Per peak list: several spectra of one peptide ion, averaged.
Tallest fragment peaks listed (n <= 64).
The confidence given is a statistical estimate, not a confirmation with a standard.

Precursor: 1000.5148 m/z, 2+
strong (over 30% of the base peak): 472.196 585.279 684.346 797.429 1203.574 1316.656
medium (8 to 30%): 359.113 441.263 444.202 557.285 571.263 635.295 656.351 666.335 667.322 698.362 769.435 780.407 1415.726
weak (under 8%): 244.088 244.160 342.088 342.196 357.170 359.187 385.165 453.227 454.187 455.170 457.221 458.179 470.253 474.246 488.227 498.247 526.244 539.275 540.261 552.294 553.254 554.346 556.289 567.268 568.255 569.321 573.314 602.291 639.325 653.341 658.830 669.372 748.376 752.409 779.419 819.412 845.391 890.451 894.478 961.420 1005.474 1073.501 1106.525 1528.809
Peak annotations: 244.160 (y2), 359.187 (y3), 488.227 (y4), 635.295 (y5), 748.376 (y6), 819.412 (y7), 890.451 (y8), 1005.474 (y9), 1106.525 (y10), 1203.574 (y11), 602.291 (y11(2+)), 1316.656 (y12), 658.830 (y12(2+)), 1415.726 (y13), 1528.809 (y14), 244.088 (b2), 359.113 (b3), 472.196 (b4), 585.279 (b5), 684.346 (b6), 797.429 (b7), 894.478 (b8), 342.088 (b3-NH3), 454.187 (b4-H2O), 455.170 (b4-NH3), 567.268 (b5-H2O), 568.255 (b5-NH3), 666.335 (b6-H2O), 667.322 (b6-NH3), 779.419 (b7-H2O), 780.407 (b7-NH3), 444.202 (a4), 557.285 (a5), 656.351 (a6), 769.435 (a7), 342.196 (int. DLL), 357.170 (int. QDL), 385.165 (int. PTDA), 441.263 (int. DLLV), 470.253 (int. QDLL)
Top candidate: DQDLLVLPTDAALFEDPK
How sure: near certain
Mods: none | Chemical formula: C90H142N20O31 | Theoretical neutral mass: 1999.0150 Da | Share of listed intensity explained: 86% | Backbone bonds with an ion: 15 of 17

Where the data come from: The sample derives from Zea mays. The technique used to fragment the peptides was CID.